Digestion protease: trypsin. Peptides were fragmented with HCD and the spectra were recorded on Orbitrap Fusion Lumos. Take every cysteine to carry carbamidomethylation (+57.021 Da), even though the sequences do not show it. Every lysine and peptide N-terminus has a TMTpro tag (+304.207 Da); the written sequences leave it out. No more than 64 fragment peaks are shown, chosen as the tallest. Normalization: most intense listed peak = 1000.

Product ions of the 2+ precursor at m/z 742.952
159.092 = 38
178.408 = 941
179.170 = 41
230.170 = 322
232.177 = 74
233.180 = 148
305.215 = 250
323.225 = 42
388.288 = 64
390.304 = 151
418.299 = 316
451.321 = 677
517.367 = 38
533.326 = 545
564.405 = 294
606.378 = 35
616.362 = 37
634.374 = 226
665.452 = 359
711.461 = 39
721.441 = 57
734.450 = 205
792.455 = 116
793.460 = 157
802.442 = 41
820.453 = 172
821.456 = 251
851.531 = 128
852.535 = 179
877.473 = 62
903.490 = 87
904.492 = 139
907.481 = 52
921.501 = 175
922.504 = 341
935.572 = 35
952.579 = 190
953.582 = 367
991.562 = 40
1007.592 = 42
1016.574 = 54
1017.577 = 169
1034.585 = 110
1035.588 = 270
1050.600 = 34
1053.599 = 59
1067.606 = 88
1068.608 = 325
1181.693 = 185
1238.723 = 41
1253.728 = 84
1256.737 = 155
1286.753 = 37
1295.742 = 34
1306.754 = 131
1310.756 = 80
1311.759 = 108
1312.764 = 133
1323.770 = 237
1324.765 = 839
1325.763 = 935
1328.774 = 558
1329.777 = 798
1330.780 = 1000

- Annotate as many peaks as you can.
  451.321: y1 +K, 564.405: y2 +L, 665.452: y3 +T, 851.531: y4 +W, 952.579: y5 +T, 1067.606: y6 +D, 418.299: b1 +L, 533.326: b2 +D, 634.374: b3 +T, 820.453: b4 +W, 921.501: b5 +T, 1034.585: b6 +L, 616.362: b3-H2O, 802.442: b4-H2O, 903.490: b5-H2O, 1016.574: b6-H2O, 390.304: a1, 606.378: a3, 792.455: a4, 159.092: imm W, 305.215: tag ion

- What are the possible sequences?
  LDTWTLK
Estimated confidence: 0.99

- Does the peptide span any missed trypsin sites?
  Missed sites: 0.

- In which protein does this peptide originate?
  Myocyte-specific enhancer factor 2D (MEF2D, Q14814), residues 515 to 521.